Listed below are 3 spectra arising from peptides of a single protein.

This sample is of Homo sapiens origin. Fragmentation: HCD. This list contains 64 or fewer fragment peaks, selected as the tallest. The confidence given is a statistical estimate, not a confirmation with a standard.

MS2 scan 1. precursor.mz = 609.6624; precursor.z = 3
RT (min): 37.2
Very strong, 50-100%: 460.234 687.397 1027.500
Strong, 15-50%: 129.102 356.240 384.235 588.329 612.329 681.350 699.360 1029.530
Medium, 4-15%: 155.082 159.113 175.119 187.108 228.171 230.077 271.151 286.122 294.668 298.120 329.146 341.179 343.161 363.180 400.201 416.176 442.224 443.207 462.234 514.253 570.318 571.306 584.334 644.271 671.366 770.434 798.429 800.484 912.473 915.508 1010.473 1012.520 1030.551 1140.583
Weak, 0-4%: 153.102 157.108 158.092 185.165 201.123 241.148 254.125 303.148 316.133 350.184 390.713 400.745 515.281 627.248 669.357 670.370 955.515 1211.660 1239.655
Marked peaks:
ion	m/z
y1 +R	175.119
y3 +GM	363.180
y4 +P	460.234
y5 +K	588.329
y5(2+)	294.668
y6 +V	687.397
y7 +I	800.484
y7(2+)	400.745
y8 +D	915.508
y9(2+) +N	515.281
b2 +RN	271.151
b3 +I	384.235
b4(2+) +P	241.148
b5 +M	612.329
b6 +S	699.360
b6(2+)	350.184
b7 +V	798.429
b8 +N	912.473
b9 +D	1027.500
b9(2+)	514.253
b10 +I	1140.583
b11 +V	1239.655
y1-H2O	157.108
y1-NH3	158.092
y4-H2O	442.224
y4-NH3	443.207
y5-NH3	571.306
y6-NH3	670.370
y9-NH3	1012.520
b2-NH3	254.125
b6-H2O	681.350
b6-H2O(2+)	341.179
b7-H2O(2+)	390.713
b9-NH3	1010.473
a3	356.240
a5	584.334
a6	671.366
a7	770.434
a11	1211.660
internal-PG	155.082
internal-SV-CO	159.113
internal-SV	187.108
internal-VK	228.171
internal-ND	230.077
internal-PGM	286.122
internal-PMS-H2O	298.120
internal-PMS	316.133
internal-VND	329.146
internal-NDI	343.161
internal-SVND	416.176
internal-PMSVND	644.271
Candidate peptides:
  RNIPMSVNDIVKPGMR	0.99

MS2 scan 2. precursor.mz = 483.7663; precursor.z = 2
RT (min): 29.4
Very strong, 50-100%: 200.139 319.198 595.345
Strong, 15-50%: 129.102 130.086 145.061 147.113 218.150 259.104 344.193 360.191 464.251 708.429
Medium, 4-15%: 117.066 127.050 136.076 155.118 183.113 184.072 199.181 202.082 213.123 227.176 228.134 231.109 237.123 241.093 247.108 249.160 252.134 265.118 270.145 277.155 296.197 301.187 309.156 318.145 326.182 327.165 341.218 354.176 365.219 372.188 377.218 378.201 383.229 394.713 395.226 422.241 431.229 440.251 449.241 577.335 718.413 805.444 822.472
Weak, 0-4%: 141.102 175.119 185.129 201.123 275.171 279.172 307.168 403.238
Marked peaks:
ion	m/z
y1 +K	147.113
y2 +A	218.150
y3 +T	319.198
y5 +IY	595.345
y6 +I	708.429
y7 +N	822.472
b2 +GS	145.061
b3 +N	259.104
b4 +I	372.188
y1-H2O	129.102
y1-NH3	130.086
y2-H2O	200.139
y2-NH3	201.123
y3-H2O	301.187
y4-H2O	464.251
y5-H2O	577.335
y7-NH3	805.444
b2-H2O	127.050
b3-H2O	241.093
b4-H2O	354.176
a2	117.066
a3	231.109
a4	344.193
internal-SN-H2O	184.072
internal-II-CO	199.181
internal-SN	202.082
internal-II	227.176
internal-NI	228.134
internal-YT-CO	237.123
internal-YT-H2O	247.108
internal-IY-CO	249.160
internal-YT	265.118
internal-IY	277.155
internal-NII	341.218
internal-IYT-H2O	360.191
internal-IYT	378.201
internal-IYTA	449.241
imm(Y)	136.076
Candidate peptides:
  GSNIIYTAK	0.99

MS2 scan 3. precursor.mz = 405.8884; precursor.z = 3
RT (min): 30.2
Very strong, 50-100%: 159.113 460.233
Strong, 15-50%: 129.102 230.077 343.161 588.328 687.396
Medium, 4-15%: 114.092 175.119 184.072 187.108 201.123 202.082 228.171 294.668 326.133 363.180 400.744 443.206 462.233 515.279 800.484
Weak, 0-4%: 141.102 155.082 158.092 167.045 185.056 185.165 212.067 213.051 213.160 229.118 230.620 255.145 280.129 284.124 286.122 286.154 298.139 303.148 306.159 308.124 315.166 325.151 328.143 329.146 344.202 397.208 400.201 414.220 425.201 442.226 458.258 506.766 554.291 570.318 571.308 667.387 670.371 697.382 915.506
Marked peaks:
ion	m/z
y1 +R	175.119
y2 +M	306.159
y3 +G	363.180
y4 +P	460.233
y4(2+)	230.620
y5 +K	588.328
y5(2+)	294.668
y6 +V	687.396
y6(2+)	344.202
y7 +I	800.484
y7(2+)	400.744
y8 +D	915.506
y8(2+)	458.258
y9(2+) +N	515.279
b2 +SV	187.108
y1-NH3	158.092
y4-H2O	442.226
y4-NH3	443.206
y5-NH3	571.308
y5-NH3(2+)	286.154
y6-NH3	670.371
y9-NH3(2+)	506.766
b3-NH3	284.124
a2	159.113
internal-PG	155.082
internal-IV-CO	185.165
internal-DI-CO	201.123
internal-ND-CO	202.082
internal-IV	213.160
internal-VK	228.171
internal-DI	229.118
internal-ND	230.077
internal-PGM	286.122
internal-VND	329.146
internal-NDI	343.161
internal-KPGM	414.220
Candidate peptides:
  SVNDIVKPGMR	0.99

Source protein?
DnaJ homolog subfamily B member 4 (DNAJB4, Q9UDY4).

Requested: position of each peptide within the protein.
GSNIIYTAK (247-255), RNIPMSVNDIVKPGMR (275-290), SVNDIVKPGMR (280-290).

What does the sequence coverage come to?
25 of the 337 residues, or 7%.